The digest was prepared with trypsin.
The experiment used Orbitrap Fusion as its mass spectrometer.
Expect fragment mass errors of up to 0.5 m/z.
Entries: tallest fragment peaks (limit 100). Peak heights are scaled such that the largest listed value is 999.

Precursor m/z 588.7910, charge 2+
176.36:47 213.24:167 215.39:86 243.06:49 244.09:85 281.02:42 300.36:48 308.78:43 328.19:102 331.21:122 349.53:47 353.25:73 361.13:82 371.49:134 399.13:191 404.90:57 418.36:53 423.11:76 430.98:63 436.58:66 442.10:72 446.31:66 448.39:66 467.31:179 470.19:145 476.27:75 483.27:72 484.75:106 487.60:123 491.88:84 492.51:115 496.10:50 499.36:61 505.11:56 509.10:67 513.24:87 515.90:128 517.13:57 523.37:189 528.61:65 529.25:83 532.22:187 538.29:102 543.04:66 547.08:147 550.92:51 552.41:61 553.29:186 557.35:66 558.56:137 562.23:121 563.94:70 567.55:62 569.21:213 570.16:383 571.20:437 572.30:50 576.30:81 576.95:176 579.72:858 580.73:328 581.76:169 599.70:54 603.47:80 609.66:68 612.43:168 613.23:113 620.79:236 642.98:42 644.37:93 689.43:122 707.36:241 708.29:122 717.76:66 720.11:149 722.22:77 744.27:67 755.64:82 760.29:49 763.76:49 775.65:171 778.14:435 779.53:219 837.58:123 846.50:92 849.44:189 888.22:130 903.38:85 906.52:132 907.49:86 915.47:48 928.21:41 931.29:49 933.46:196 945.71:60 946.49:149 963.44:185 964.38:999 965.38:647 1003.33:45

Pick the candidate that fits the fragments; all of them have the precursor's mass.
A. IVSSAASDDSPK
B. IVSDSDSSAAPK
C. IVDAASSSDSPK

C, that is, IVDAASSSDSPK. The b and y ion matches total 10 for A, 7 for B and 16 for C.

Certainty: 99%
Peak assignments: 213.24 is b2, 244.09 is y2, 328.19 is b3, 331.21 is y3, 399.13 is b4, 446.31 is y4, 470.19 is b5, 557.35 is b6, 579.72 is parent-H2O++, 644.37 is b7, 707.36 is y7, 708.29 is y7 isotope, 760.29 is y8-H2O, 846.50 is b9, 849.44 is y9, 915.47 is b10-H2O, 933.46 is b10, 946.49 is y10-H2O, 964.38 is y10, 965.38 is y10 isotope